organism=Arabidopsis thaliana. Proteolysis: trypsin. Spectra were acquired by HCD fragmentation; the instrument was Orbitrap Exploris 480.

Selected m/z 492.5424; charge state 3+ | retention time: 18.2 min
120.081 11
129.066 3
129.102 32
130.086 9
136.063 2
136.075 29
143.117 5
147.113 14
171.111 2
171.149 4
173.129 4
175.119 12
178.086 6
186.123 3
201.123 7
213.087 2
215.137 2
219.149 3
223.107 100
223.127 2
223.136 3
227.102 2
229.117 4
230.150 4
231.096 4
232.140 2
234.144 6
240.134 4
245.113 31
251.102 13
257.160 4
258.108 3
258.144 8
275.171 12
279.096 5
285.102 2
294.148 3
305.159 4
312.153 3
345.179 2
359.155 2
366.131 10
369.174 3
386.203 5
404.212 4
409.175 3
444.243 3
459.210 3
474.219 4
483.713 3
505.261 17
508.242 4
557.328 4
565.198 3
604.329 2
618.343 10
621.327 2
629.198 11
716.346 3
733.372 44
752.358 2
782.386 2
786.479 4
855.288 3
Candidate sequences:
- HM[+15.9949]NDDPELVDM[+15.9949]K (0.90)
PTMs: oxidation on M2 and oxidation on M11
Theoretical neutral mass: 1474.6068 Da
Precursor error: -1.0 ppm
Share of listed intensity explained: 19%
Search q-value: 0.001
Matched peaks: 129.102 y1-H2O, 130.086 y1-NH3, 147.113 y1, 230.150 y2-CH4SO, 285.102 b2, 294.148 y2, 345.179 y3-CH4SO, 409.175 y3, 444.243 y4-CH4SO, 508.242 y4, 557.328 y5-CH4SO, 565.198 b5-CH4SO, 621.327 y5, 629.198 b5, 855.288 b7